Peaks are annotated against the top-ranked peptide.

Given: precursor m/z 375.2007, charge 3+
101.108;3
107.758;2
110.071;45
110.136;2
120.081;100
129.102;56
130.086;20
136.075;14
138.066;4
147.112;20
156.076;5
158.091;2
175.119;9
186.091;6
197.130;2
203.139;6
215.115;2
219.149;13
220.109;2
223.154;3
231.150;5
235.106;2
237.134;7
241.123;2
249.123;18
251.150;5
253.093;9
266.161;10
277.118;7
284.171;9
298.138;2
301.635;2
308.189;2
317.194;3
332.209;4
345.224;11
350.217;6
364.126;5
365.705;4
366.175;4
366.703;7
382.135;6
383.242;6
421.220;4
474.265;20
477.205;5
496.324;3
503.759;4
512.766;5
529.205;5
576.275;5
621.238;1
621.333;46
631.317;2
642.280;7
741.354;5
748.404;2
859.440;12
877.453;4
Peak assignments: 101.108 [imm(K)] | 110.071 [imm(H)] | 120.081 [imm(F)] | 129.102 [y1-H2O] | 130.086 [y1-NH3] | 147.112 [y1] | 219.149 [a2] | 223.154 [internal HI-CO] | 237.134 [internal VH] | 249.123 [internal FE-CO] | 251.150 [internal HI] | 253.093 [internal DH] | 266.161 [y2-H2O] | 277.118 [internal FE] | 284.171 [y2] | 317.194 [y5(2+)] | 350.217 [internal HIV] | 364.126 [internal EDH-H2O] | 365.705 [y6-H2O(2+)] | 366.175 [internal DHI] | 382.135 [internal EDH] | 383.242 [y3] | 496.324 [y4] | 503.759 [y8-H2O(2+)] | 512.766 [y8(2+)] | 529.205 [internal FEDH] | 741.354 [b6] | 748.404 [y6] | 859.440 [y7-H2O] | 877.453 [y7]
Proposed sequence: VFEDHIVHK, secure
PTMs: none | Chemical formula: C52H78N14O14 | Precursor error: -1.7 ppm | Explained intensity: 69% | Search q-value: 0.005 | Source protein: 3-isopropylmalate dehydratase (DASC09_003150, A0AAV5QEZ8) | Protein positions: 15-23

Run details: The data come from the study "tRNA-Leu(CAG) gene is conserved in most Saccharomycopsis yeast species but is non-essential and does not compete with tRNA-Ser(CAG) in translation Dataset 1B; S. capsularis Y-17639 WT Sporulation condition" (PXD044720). Organism: Saccharomycopsis capsularis. Cells from YM agar (25 °C, 24 days) lysed and digested with LysC/trypsin using Preomics iST kit, with or without iST fractionation; C18 nanoLC, 60 or 180 min gradient, Q Exactive DDA top-12 HCD. The digest was prepared with trypsin. The spectra were recorded on Q Exactive. Note that fragments of known charge are reported as if singly charged.